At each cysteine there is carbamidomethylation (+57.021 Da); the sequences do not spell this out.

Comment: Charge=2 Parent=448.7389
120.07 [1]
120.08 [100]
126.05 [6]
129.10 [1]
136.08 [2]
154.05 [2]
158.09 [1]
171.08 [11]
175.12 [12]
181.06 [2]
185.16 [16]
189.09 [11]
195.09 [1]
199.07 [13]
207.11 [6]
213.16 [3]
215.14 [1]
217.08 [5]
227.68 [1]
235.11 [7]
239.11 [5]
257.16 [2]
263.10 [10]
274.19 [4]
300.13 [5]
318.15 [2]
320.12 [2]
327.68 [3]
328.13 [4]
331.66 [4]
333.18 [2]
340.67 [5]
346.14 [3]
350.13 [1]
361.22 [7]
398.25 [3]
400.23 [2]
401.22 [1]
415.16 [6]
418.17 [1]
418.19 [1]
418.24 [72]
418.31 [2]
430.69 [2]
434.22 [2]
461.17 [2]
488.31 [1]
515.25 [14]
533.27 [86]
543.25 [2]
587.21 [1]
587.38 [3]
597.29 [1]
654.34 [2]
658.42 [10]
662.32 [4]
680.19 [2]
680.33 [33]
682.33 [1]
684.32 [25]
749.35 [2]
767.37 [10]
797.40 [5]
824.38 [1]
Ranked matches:
#1 VISYTGEK | 0.80
Precursor neutral mass: 895.463 Da
Labelled peaks:
333.18: y3
434.22: y4
597.29: y5
684.32: y6
797.40: y7
213.16: b2
129.10: y1-18
185.16: a2
136.08: immonium Y

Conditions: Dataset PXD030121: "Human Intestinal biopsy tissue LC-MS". Sample: Homo sapiens. Conditions of this sample: material: colon biopsy tissue; clinical group: severe ulcerative colitis; treatment: none (no infliximab history). The protease used was trypsin. These are HCD spectra acquired on Orbitrap Exploris 480.